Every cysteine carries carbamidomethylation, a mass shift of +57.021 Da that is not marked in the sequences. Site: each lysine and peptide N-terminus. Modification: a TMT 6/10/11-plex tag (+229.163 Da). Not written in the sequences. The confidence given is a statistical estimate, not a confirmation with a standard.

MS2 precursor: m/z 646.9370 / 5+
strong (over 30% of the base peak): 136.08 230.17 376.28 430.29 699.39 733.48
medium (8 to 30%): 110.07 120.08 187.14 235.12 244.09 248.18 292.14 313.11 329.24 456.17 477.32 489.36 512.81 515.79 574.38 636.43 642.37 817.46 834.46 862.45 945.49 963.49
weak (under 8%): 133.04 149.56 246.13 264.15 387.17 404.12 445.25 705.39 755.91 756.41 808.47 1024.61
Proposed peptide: VTPN[+0.9840]GYTLDQCIQTGVDNPGHPFIK
Chance of being right: 0.95
Mods: deamidation on N4
Molecular formula: C138[13C]8H226N34[15N]2O44S
Theoretical neutral mass: 3229.6483 Da
Precursor error: +0.1 ppm
Intensity explained: 79%
Measured neutral mass: 3229.649 Da
Peaks accounted for:
m/z 376.28: y1
m/z 489.36: y2
m/z 636.43: y3
m/z 733.48: y4
m/z 1024.61: y7
m/z 512.81: y7++
m/z 705.39: y11++
m/z 755.91: y12++
m/z 329.24: b1
m/z 430.29: b2
m/z 642.37: b4
m/z 699.39: b5
m/z 862.45: b6
m/z 963.49: b7
m/z 945.49: b7-H2O
m/z 834.46: a6
m/z 235.12: int. HP
m/z 244.09: int. DQ
m/z 292.14: int. PGH
m/z 404.12: int. DQC
m/z 110.07: imm(H)
m/z 120.08: imm(F)
m/z 133.04: imm(C(cam))
m/z 136.08: imm(Y)
m/z 230.17: intact tag
m/z 756.41: y12++ 13C

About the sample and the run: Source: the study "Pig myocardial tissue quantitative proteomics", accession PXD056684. The sample was obtained from Sus scrofa domesticus. Sample conditions: strain: Large White; material: myocardial tissue. Proteins were cut into peptides with trypsin. The instrument was Orbitrap Fusion, and the fragmentation method was HCD.